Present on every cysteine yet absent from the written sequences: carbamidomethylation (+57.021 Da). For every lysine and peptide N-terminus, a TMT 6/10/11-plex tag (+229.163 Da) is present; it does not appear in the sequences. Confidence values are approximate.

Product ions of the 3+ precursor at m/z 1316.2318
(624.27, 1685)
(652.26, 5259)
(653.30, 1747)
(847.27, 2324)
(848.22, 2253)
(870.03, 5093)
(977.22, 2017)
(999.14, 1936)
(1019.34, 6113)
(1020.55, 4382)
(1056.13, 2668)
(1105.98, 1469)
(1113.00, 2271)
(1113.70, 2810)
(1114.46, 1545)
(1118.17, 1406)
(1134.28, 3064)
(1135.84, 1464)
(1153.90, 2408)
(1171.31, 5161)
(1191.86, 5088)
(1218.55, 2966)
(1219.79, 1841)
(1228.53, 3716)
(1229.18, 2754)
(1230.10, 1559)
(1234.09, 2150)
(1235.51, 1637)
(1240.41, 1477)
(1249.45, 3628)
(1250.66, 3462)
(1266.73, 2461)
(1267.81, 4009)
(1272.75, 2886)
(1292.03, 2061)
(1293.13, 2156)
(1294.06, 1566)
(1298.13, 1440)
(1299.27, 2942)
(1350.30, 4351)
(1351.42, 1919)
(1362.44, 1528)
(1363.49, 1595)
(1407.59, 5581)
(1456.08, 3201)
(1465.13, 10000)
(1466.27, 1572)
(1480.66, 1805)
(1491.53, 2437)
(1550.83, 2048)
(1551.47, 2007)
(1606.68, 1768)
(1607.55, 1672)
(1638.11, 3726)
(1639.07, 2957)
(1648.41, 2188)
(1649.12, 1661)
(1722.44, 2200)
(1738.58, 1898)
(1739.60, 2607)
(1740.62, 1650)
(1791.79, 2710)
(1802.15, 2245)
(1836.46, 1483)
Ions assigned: 847.27 (y5), 1019.34 (y7), 1134.28 (y8), 1249.45 (y9), 1362.44 (y10), 1491.53 (y11), 1606.68 (y12), 1299.27 (y21++), 1648.41 (y27++), 1802.15 (y30++), 652.26 (b4), 1235.51 (b9), 1738.58 (b14), 870.03 (b14++), 1056.13 (b17++), 1113.70 (b18++), 1171.31 (b19++), 1228.53 (b20++), 1293.13 (b21++), 1550.83 (b26++), 653.30 (b4 M+1), 1363.49 (y10 M+1), 1607.55 (y12 M+1)
Proposed peptide: DLGHPVEEEDESGDQEDDDDEIDDGDKDQDI
Reliability: 99%
Next best: none in contention
Modifications: only the fixed ones
Formula: C153[13C]8H242N38[15N]2O75
Theoretical neutral mass: 3945.6561 Da
Error: +4.4 ppm
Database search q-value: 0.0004
From protein: General vesicular transport factor p115 (Uso1, Q9Z1Z0)
Residues: 929-959
Protein's organism: Mus musculus
Neutral mass: 3945.674 Da

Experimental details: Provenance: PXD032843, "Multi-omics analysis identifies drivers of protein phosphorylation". In terms of species, the sample is from Mus musculus. Sample details: strain: Collaborative Cross strains (mixed in multiplex); material: liver; treatment: fasted 6 hours; extract: Fe-NTA phosphopeptide enrichment; multiplexed samples: male and female mice of 58 Collaborative Cross strains plus pooled reference. Proteins were proteolysed with trypsin. The experiment used CID for fragmentation. Fragment masses are of low resolution, good to about 0.5 m/z.